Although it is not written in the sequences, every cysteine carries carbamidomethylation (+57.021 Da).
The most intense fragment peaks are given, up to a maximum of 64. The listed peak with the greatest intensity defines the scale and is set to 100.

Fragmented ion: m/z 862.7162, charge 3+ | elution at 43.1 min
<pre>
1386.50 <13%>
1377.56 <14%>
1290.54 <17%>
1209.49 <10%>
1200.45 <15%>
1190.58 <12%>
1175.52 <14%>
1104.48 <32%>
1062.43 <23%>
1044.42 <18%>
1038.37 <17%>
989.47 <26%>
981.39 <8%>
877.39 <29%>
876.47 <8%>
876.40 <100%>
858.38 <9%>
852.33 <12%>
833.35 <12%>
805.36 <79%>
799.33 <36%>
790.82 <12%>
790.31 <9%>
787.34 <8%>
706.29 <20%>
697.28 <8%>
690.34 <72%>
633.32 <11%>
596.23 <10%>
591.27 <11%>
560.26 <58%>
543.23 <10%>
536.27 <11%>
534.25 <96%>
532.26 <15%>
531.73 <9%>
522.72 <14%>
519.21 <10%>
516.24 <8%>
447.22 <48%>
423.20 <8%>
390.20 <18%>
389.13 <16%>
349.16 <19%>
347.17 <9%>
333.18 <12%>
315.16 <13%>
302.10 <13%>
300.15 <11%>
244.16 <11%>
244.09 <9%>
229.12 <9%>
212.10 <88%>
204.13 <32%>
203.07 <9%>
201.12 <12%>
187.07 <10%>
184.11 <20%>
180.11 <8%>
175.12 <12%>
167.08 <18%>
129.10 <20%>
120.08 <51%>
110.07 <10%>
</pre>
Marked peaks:
y2 +GK: 204.13
y3 +E: 333.18
y4 +G: 390.20
y5 +G: 447.22
y6 +S: 534.25
y7 +V: 633.32
y8 +G: 690.34
y9 +D: 805.36
y10 +A: 876.40
b2 +PN: 212.10
b4 +PN: 423.20
b5 +H: 560.26
b11^2+: 531.73
b14^2+ +FSD: 706.29
b16^2+ +AD: 799.33
y1-H2O: 129.10
y3-H2O: 315.16
y6-H2O: 516.24
b5-NH3: 543.23
b11-H2O^2+: 522.72
b14-H2O^2+: 697.28
b16-NH3^2+: 790.82
a2: 184.11
a5: 532.26
internal DA: 187.07
internal DL-CO: 201.12
internal SD: 203.07
internal DL: 229.12
internal ADG: 244.09
internal ADL: 300.15
internal DAD: 302.10
internal PNH: 349.16
internal SDAD: 389.13
imm H: 110.07
imm F: 120.08
Best candidate: PNPNHPSSSGSFSDADLADGVSGGEGK
Probability correct: 99%
Close rivals: -
Modifications: none
Molecular formula: C106H160N32O44
Cleavages seen: 15 of 26
Species: Homo sapiens

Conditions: The sample under study is from Homo sapiens. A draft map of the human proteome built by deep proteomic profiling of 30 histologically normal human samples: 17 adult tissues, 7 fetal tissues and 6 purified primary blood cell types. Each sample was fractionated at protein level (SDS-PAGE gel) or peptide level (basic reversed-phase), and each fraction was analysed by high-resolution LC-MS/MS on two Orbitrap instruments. Sample conditions: clinical group: histologically normal; time: adult; material: CD8+ T cells; extract: basic reversed-phase peptide fractionation; method: basic reversed-phase fractionation, LTQ Orbitrap Elite; fraction: 20. Fragmentation was done with HCD.